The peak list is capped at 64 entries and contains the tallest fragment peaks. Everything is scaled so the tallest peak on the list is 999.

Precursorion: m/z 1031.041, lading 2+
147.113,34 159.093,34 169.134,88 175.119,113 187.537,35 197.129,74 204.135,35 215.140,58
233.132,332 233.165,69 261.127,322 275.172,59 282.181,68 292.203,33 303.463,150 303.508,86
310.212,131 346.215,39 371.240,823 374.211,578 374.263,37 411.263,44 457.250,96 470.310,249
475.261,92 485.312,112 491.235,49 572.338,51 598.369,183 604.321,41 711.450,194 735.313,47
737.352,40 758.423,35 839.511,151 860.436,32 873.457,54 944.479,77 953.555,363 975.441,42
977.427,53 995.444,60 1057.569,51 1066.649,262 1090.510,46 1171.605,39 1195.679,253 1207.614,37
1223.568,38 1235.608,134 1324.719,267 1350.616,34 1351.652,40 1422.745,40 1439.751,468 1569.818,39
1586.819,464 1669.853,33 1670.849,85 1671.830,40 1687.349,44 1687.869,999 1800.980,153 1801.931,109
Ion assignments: y1 (175.119), b2-CH4SO (197.129), IT internal (215.140), a2 (233.132), b2 (261.127), b3-CH4SO (310.212), a3 (346.215), y3 (371.240), b3 (374.211), b4-CH4SO (411.263), b4-H2O (457.250), y4 (470.310), b4 (475.261), y5 (598.369), b5-H2O (604.321), y6 (711.450), b6 (737.352), y7 (839.511), y8 (953.555), b8-H2O (977.427), b8 (995.444), y9 (1066.649), b9-H2O (1090.510), y10 (1195.679), y11 (1324.719), b11 (1350.616), y12 (1439.751), y13 (1586.819), y14-H2O (1669.853), y14-NH3 (1670.849), y14 (1687.869)
Ranking:
  M(ox)LITFDEELNQLQVPVR (near certain)
Modified residues: oxidation on M1
Molecular formula: C91H149N23O29S
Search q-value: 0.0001
Observed mass: 2060.067 Da
Order not shown by the fragments: M1-L2, P15-V16

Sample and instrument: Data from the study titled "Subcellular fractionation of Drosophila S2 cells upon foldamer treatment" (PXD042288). The sample derives from Drosophila melanogaster. The study examines how synthetic foldamers that mimic double-stranded DNA affect the chromatin-bound proteome, with a focus on interference with the origin recognition complex. Drosophila cells were grown with 10 µM foldamer or without foldamer for 48 h, then separated into subcellular fractions for proteomic comparison. Sample conditions: material: cultured cells; medium: Schneider's Drosophila medium; time: 48 h. The proteins had been digested by trypsin. Acquisition details: instrument Q Exactive HF, fragmentation HCD.